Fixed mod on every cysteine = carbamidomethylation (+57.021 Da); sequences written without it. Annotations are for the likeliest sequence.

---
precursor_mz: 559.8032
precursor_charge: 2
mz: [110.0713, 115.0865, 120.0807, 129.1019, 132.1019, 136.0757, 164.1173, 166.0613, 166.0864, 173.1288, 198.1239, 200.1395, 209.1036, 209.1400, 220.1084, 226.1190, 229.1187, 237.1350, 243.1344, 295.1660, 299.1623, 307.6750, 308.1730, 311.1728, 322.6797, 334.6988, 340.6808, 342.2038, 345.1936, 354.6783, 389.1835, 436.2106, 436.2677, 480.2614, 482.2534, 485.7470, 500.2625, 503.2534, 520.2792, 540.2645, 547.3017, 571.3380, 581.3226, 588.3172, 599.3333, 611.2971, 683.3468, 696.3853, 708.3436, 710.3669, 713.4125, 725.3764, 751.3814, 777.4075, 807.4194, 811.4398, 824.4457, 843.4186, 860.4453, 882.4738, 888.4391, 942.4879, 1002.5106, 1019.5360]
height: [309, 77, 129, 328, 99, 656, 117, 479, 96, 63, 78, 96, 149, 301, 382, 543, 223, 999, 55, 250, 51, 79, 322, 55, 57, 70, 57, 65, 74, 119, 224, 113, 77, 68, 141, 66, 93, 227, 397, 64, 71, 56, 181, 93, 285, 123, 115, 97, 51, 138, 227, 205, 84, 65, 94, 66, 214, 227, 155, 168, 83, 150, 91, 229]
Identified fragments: 132.1019 (y1 +L), 295.1660 (y2 +Y), 520.2792 (y4 +PQ), 683.3468 (y5 +Y), 811.4398 (y6 +K), 882.4738 (y7 +A), 1019.5360 (y8 +H), 237.1350 (b2 +VH), 308.1730 (b3 +A), 436.2677 (b4 +K), 599.3333 (b5 +Y), 696.3853 (b6 +P), 824.4457 (b7 +Q), 503.2534 (y4-NH3), 1002.5106 (y8-NH3), 581.3226 (b5-H2O), 807.4194 (b7-NH3), 485.7470 (b8-NH3^2), 209.1400 (a2), 571.3380 (a5), 198.1239 (internal PQ-CO), 200.1395 (internal AK), 209.1036 (internal HA), 226.1190 (internal PQ), 389.1835 (internal YPQ), 500.2625 (internal HAKY), 110.0713 (Imm-H), 136.0757 (Imm-Y)
Interpretation: VHAKYPQYL (prob. 99%)
Mods: none
Monoisotopic mass: 1117.5920 Da
Error: -0.2 ppm
Protein match: Adenosylhomocysteinase (ahcy-1, P27604)
Species: Caenorhabditis elegans
Measured neutral mass: 1117.592 Da
Order not shown by the fragments: none

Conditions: Sampled organism(s): Caenorhabditis elegans. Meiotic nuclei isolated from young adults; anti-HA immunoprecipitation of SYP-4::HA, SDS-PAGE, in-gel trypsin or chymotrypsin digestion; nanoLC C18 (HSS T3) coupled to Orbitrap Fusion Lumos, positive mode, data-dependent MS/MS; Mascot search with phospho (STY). Conditions of this sample: strain: syp-4::ha(ie29); gfp::cosa-1(meIs8); genotype: HA-tagged SYP-4, GFP-tagged COSA-1; material: meiotic nuclei from germline; time: young adult (48 hours after L1); medium: peptone-enriched nematode growth medium with E. coli OP50; treatment: bait: anti-HA antibody (SYP-4::HA); extract: anti-HA immunoprecipitation, in-gel digestion. Cleavage enzyme: chymotrypsin.